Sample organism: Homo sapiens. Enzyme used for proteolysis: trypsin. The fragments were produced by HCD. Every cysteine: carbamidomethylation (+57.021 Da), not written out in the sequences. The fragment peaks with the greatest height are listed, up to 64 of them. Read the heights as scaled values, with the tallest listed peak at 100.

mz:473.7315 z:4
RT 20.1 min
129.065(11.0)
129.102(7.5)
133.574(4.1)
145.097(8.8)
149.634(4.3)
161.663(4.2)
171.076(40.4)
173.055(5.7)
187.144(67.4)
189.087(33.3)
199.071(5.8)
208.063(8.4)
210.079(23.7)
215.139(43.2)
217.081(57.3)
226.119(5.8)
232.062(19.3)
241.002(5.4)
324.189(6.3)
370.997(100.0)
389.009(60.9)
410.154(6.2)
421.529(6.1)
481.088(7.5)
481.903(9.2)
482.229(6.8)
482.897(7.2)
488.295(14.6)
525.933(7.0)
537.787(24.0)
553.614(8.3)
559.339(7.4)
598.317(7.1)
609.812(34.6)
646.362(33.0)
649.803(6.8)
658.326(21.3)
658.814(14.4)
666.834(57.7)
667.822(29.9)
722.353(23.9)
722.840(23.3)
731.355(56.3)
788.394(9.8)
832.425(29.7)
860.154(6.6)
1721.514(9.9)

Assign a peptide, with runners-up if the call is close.
  TDTLENGSNKGESAANRK 99%

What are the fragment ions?
y1-H2O 129.10, internal-TL-CO 187.14, a2 189.09, b2-H2O 199.07, internal-TL 215.14, b2 217.08, y4 488.30, y10++ 537.79, y12++ 609.81, y6 646.36, y13-NH3++ 658.33, y13++ 666.83, y14-H2O++ 722.35, y14-NH3++ 722.84, y14++ 731.36, y8 832.43